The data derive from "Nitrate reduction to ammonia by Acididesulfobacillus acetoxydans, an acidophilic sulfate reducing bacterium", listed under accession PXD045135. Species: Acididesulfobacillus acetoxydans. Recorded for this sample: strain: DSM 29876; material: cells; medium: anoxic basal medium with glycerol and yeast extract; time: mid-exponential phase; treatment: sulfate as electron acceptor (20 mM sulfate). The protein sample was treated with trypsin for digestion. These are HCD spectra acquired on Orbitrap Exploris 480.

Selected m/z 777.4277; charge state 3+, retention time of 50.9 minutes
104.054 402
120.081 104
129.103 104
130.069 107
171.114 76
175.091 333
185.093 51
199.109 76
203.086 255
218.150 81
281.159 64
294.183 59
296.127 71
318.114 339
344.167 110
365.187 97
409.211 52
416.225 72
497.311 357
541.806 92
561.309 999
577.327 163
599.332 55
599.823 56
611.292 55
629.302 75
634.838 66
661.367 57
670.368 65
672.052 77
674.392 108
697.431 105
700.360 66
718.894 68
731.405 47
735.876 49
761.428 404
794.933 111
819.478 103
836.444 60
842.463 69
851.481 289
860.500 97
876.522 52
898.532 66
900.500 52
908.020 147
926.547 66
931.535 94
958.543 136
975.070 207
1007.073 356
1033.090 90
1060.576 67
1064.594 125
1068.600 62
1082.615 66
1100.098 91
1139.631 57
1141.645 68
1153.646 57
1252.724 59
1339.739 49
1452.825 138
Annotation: {"y2 +AK": 218.150, "y3 +M[Oxidation]": 365.187, "y5 +PV": 561.309, "y5²⁺": 281.159, "y6 +I": 674.392, "y7 +S": 761.428, "y8 +V": 860.500, "y9 +A": 931.535, "y10 +E": 1060.576, "y14²⁺": 794.933, "y15²⁺ +I": 851.481, "y16²⁺ +I": 908.020, "y17²⁺ +T": 958.543, "y18²⁺ +P": 1007.073, "y19²⁺ +D": 1064.594, "y20²⁺ +A": 1100.098, "b2 +MA": 203.086, "b3 +D": 318.114, "b6 +PTI": 629.302, "b10": 1139.631, "b12²⁺ +ME": 700.360, "b13²⁺ +A": 735.876, "y1-H2O": 129.103, "y5-CH4SO": 497.311, "y7-CH4SO": 697.431, "y15-CH4SO²⁺": 819.478, "y15-H2O²⁺": 842.463, "y17-CH4SO²⁺": 926.547, "y18-CH4SO²⁺": 975.070, "b6-H2O": 611.292, "a2": 175.091, "int. AV": 171.114, "int. PT": 199.109, "int. PVM[Oxidation]": 344.167, "immonium M": 104.054}
Best match: MADPTIIQRIMEAVSIPVM[Oxidation]AK - 90%
Molecular formula: C101H176N26O30S3
Theoretical neutral mass: 2329.2208 Da
Intensity explained: 75%
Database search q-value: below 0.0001
Protein match: Pyridoxal 5'-phosphate synthase subunit PdxS (pdxS, A0A8S0XAI0)
Protein positions: 61-81
Taxon: Acididesulfobacillus acetoxydans
Order taken from the database: Q8-I10, P17-V18, A20-K21